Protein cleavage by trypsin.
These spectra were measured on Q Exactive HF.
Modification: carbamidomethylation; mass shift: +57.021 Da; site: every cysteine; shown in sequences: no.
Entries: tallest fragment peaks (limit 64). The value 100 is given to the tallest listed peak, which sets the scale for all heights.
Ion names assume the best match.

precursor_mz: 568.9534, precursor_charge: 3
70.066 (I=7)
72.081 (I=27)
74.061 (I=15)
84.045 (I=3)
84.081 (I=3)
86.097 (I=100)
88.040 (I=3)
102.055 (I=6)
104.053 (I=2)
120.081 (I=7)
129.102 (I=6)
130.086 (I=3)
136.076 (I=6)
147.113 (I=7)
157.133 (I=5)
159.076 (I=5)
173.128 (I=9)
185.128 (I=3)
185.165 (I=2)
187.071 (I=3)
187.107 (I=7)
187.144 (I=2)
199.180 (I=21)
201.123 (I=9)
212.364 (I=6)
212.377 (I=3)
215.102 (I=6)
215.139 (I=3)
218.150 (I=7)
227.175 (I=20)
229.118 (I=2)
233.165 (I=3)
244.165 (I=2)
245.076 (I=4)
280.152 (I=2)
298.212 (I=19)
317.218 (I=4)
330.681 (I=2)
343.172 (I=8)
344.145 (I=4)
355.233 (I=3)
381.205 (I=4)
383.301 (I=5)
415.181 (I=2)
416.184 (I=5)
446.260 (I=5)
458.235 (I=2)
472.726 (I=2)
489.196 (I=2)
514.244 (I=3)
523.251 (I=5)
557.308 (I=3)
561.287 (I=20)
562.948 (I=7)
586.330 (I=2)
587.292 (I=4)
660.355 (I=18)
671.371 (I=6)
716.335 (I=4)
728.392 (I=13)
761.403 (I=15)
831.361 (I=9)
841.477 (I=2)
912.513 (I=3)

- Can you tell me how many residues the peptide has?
  Peptide length = 15 residues.

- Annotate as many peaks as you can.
  86.097 (Imm-L/I) | 72.081 (Imm-V) | 561.287 (y(5)) | 660.355 (y(6)) | 74.061 (y(1)^2) | 761.403 (y(7)) | 201.123 (y(2)-NH3) | 831.361 (b(7)) | 343.172 (b(3)) | 147.113 (y(1)) | 70.066 (Imm-P) | 218.150 (y(2)) | 120.081 (Imm-F) | 187.107 (internal VD-CO) | 562.948 (precursor-H2O^3) | 102.055 (Imm-E) | 129.102 (y(1)-H2O) | 215.102 (internal VD) | 159.076 (a(2)) | 416.184 (b(7)^2) | 446.260 (y(4)) | 523.251 (b(9)^2) | 344.145 (internal VDE) | 317.218 (y(3)) | 716.335 (b(6)) | 587.292 (b(5)) | 381.205 (y(7)^2) | 245.076 (internal ED) | 88.040 (a(1)) | 187.071 (b(2)) | 84.081 (Imm-K-NH3) | 84.045 (Imm-E-H2O) | 514.244 (b(9)-H2O^2) | 130.086 (y(1)-NH3) | 215.139 (internal LT) | 229.118 (internal DL) | 187.144 (internal LT-CO) | 489.196 (internal PFED) | 330.681 (y(6)^2) | 415.181 (internal DEVA) | 472.726 (b(8)^2)

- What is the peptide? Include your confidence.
  DARPFEDLTVDEVAK
Match probability: 0.99
Competing matches: none
Likely interfering peptide: LLAIGPLDQAK, 2+, precursor 569.85. Ions: 227.175 (b(2)) | 298.212 (b(3)) | 671.371 (y(6)) | 728.392 (y(7)) | 841.477 (y(8)) | 912.513 (y(9))